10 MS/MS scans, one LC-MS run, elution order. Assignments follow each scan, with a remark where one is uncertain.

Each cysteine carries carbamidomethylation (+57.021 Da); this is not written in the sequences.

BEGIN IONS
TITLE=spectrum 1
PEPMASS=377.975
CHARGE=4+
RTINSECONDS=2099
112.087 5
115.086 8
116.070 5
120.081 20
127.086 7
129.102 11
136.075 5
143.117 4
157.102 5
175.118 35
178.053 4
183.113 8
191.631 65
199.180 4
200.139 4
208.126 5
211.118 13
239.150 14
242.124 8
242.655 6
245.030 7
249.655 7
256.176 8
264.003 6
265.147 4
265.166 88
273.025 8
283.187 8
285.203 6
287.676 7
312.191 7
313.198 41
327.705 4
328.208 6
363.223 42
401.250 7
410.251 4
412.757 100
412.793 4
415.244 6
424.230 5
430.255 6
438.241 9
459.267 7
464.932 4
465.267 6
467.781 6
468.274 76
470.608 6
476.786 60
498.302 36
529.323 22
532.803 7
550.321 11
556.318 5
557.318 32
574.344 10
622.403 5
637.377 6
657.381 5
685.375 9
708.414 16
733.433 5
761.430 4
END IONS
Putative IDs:
#1 VRGPFQVARPP(ox)LR (prob. 0.35)
#2 VRGPFQVARPP(ox)IR (prob. 0.35)
The I/L forms fit the peaks equally well.
Peaks accounted for (first sequence): 175.12 is y1 | 401.25 is y3 | 498.30 is y4 | 249.66 is y4^2+ | 327.71 is y5^2+ | 363.22 is y6^2+ | 412.76 is y7^2+ | 476.79 is y8^2+ | 550.32 is y9^2+ | 470.61 is y12^3+ | 256.18 is b2 | 313.20 is b3 | 157.10 is b3^2+ | 410.25 is b4 | 557.32 is b5 | 685.38 is b6 | 637.38 is y5-17 | 708.41 is y6-17 | 468.27 is y8-17^2+ | 239.15 is b2-17 | 120.08 is b2-17^2+ | 285.20 is a3 | 529.32 is a5 | 657.38 is a6 | 112.09 is imm. R-17

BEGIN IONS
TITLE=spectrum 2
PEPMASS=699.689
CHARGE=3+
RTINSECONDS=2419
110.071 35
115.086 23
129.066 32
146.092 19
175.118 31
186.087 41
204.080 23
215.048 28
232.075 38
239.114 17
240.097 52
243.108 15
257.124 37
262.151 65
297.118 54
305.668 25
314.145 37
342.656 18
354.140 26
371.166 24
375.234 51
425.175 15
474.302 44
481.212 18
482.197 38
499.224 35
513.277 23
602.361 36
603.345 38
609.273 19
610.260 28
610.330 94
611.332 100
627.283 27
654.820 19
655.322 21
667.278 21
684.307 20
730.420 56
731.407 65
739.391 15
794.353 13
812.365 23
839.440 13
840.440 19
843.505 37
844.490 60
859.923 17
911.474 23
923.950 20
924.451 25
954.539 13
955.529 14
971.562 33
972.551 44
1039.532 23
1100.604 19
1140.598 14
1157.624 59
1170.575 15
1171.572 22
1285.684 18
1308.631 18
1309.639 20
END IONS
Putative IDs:
#1 QQGGQQGQQGQ(deam)QLQQVISR (prob. 0.30)
#2 QQGGQQGQQGQQ(deam)LQQVISR (prob. 0.25)
#3 QQGGQQGQQGQQLQ(deam)QVISR (prob. 0.20)
#4 QQGGQQGQQGQQLQQ(deam)VISR (prob. 0.20)
Localization is not certain.
Source protein: (rape) hypothetical protein (DARMORV10_A01P18330.1, A0A816XTY0)
Protein positions: 133-151
Protein's organism: Brassica napus
Peaks accounted for (first sequence): 175.12 is y1 | 262.15 is y2 | 375.23 is y3 | 474.30 is y4 | 602.36 is y5 | 730.42 is y6 | 843.51 is y7 | 971.56 is y8 | 1100.60 is y9 | 1157.62 is y10 | 1285.68 is y11 | 257.12 is b2 | 314.15 is b3 | 371.17 is b4 | 499.22 is b5 | 627.28 is b6 | 684.31 is b7 | 812.37 is b8 | 954.54 is y8-17 | 1140.60 is y10-17 | 239.11 is b2-18 | 240.10 is b2-17 | 297.12 is b3-17 | 354.14 is b4-17 | 481.21 is b5-18 | 482.20 is b5-17 | 609.27 is b6-18 | 610.26 is b6-17 | 667.28 is b7-17 | 794.35 is b8-18 | 186.09 is int. QG | 243.11 is int. QGG

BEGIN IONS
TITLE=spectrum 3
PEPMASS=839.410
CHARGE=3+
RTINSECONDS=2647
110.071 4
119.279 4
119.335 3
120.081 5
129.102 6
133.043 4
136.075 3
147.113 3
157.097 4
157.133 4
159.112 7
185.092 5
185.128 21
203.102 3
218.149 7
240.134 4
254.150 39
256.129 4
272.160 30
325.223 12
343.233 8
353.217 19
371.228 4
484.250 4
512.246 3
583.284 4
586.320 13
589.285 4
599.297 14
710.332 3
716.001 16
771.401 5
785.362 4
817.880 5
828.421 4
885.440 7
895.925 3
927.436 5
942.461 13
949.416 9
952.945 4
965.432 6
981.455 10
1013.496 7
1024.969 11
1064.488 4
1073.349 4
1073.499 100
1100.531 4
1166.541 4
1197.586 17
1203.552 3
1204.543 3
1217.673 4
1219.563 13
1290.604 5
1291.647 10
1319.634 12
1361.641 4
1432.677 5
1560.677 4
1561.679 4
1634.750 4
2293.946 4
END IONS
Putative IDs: no peptide assigned

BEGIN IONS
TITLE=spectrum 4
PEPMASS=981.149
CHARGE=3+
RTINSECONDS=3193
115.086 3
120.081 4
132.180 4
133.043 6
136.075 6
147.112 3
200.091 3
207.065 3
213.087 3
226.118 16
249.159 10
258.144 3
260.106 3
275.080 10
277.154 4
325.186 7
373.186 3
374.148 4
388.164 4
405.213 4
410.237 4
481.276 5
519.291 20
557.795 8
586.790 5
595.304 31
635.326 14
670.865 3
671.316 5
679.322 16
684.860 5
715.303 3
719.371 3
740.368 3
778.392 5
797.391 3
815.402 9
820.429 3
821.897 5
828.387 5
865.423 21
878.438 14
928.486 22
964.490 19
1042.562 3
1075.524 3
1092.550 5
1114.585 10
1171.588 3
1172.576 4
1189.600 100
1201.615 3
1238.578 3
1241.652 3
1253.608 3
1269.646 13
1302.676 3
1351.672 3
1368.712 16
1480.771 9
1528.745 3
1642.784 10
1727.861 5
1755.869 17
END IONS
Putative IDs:
#1 KATTFNVFESQPDFQSPN(deam)GQTITINR (prob. 0.30)
#2 KATTFNVFESQPDFQSPNGQTITIN(deam)R (prob. 0.05)
Localization is not certain.
Peaks accounted for (first sequence): 1114.59 is y10 | 557.80 is y10^2+ | 1201.62 is y11 | 1253.61 is b11 | 120.08 is imm. F

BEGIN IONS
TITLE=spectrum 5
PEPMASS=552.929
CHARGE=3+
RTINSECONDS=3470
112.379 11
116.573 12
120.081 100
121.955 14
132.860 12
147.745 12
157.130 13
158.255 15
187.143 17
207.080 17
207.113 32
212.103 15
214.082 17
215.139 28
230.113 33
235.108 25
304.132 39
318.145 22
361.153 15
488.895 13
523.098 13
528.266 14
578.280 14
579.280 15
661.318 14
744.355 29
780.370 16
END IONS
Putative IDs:
#1 FSTLETTLTQSSGPMG (prob. 0.90)
PTMs: none
Explained intensity: 67%
Order taken from the database: F1-S2, T3-E5, L8-S12, M15-G16
Peaks accounted for: 207.08 is y2 | 304.13 is y3 | 361.15 is y4 | 235.11 is b2 | 578.28 is b5 | 780.37 is b7 | 318.15 is b3-18 | 661.32 is b6-18 | 207.11 is a2 | 187.14 is int. TL-28 | 212.10 is int. TQ-18 | 215.14 is int. TL | 230.11 is int. TQ | 120.08 is imm. F

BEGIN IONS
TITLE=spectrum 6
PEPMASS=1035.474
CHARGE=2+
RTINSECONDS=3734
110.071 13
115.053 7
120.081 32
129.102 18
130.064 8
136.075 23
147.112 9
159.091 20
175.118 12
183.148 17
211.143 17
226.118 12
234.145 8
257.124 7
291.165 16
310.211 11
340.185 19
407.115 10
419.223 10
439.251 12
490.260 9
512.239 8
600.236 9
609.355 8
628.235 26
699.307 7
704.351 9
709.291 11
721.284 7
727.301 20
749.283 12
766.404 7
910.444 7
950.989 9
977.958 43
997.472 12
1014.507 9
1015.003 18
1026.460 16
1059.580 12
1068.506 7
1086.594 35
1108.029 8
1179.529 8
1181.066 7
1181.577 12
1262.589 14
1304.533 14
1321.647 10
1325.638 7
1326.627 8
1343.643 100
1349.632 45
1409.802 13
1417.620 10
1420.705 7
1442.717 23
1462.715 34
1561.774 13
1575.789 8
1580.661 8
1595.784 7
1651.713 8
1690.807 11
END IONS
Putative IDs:
#1 DGPDGWVPESIEIYAQGSK with a sodium ion in place of a proton (+21.982 Da) (unlocalised) (prob. 0.90)
Peaks accounted for: 147.11 is y1 | 234.15 is y2 | 291.17 is y3 | 419.22 is y4 | 490.26 is y5 | 766.40 is y7 | 1343.64 is y12 | 1442.72 is y13 | 977.96 is y18^2+ | 628.24 is b6 | 727.30 is b7 | 1304.53 is b12 | 1417.62 is b13 | 1651.71 is b15 | 129.10 is y1-18 | 1325.64 is y12-18 | 1326.63 is y12-17 | 709.29 is b7-18 | 600.24 is a6 | 699.31 is a7 | 1026.46 is precursor-18^2+ | 257.12 is int. AQG | 136.08 is imm. Y | 159.09 is imm. W

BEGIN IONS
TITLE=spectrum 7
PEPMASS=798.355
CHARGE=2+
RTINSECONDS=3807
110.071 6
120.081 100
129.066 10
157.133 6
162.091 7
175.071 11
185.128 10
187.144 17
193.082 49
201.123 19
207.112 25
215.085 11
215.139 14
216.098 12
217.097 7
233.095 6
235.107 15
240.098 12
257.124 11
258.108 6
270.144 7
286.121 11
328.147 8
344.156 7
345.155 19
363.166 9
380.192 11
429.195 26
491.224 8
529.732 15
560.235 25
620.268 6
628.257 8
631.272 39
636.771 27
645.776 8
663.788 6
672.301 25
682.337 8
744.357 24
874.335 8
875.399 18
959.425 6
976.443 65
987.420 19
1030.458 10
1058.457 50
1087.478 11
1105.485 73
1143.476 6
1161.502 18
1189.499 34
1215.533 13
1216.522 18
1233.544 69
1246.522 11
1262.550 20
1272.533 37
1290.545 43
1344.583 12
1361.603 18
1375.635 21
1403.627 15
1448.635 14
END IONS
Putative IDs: no peptide assigned

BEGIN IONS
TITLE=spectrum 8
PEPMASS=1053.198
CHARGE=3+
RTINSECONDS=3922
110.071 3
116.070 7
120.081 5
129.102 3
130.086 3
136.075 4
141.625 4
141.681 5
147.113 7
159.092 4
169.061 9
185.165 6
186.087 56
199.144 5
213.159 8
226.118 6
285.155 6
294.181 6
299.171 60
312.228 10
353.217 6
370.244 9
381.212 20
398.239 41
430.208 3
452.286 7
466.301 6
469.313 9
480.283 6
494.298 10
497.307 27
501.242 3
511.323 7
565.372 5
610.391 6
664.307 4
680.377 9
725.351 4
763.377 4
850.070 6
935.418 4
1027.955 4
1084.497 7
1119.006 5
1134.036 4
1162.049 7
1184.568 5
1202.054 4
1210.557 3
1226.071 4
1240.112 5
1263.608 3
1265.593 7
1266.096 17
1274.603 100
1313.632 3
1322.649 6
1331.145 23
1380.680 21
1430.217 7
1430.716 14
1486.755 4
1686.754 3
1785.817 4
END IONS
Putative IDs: unidentified

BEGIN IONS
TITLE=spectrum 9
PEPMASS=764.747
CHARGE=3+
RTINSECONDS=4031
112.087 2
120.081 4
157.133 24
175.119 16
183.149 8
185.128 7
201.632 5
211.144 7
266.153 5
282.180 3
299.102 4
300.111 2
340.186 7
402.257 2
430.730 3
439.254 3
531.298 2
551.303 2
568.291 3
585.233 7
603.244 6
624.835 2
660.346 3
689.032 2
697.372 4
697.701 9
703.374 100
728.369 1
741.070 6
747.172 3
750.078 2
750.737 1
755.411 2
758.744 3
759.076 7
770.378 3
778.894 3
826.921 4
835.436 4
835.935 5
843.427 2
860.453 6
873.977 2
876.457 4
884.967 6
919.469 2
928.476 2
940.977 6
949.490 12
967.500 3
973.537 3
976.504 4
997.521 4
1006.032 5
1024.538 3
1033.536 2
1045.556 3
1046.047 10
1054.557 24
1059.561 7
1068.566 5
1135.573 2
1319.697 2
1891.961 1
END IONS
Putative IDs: no peptide assigned

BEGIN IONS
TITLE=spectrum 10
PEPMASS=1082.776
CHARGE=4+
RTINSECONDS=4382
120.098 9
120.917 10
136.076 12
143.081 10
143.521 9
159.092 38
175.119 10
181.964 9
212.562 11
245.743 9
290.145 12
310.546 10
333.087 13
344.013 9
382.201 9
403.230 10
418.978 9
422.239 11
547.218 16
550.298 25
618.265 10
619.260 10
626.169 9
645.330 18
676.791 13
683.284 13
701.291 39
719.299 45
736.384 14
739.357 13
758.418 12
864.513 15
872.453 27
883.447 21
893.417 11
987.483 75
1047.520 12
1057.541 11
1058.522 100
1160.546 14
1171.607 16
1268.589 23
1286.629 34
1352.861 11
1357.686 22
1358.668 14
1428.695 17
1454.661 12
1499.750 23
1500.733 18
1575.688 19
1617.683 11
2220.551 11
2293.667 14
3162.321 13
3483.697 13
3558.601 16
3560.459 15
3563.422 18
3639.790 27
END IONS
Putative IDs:
#1 CGDTIATPPGVAQWFYNN(deam)GNEPLILVAAADIAN(deam)NLNQLDR (prob. 0.55)
#2 CGDTIATPPGVAQWFYNNGN(deam)EPLILVAAADIAN(deam)NLNQLDR (prob. 0.10)
#3 CGDTIATPPGVAQWFYN(deam)NGNEPLILVAAADIAN(deam)NLNQLDR (prob. 0.10)
Localization is not certain.
Peaks accounted for (first sequence): 175.12 is y1 | 290.15 is y2 | 403.23 is y3 | 645.33 is y5 | 758.42 is y6 | 872.45 is y7 | 987.48 is y8 | 1058.52 is y9 | 1171.61 is y10 | 1286.63 is y11 | 1357.69 is y12 | 1428.70 is y13 | 1499.75 is y14 | 333.09 is b3 | 547.22 is b5 | 618.27 is b6 | 719.30 is b7 | 1268.59 is b13 | 1454.66 is b14 | 701.29 is b7-18 | 143.08 is int. AA | 422.24 is int. PPGVA | 550.30 is int. PPGVAQ | 136.08 is imm. Y | 159.09 is imm. W

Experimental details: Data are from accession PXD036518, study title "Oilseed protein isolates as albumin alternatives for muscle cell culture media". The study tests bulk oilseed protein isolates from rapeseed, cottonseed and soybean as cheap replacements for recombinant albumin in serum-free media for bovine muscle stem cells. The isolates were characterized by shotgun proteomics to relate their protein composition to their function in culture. Sample conditions: organism: Brassica napus; material: rapeseed protein isolate; extract: alkaline extraction, acid precipitation, soluble at pH 7.2, ultrafiltration 3 kDa. Peptides were generated by digestion with trypsin. The instrument was Orbitrap Exploris 480, and the fragmentation method was HCD.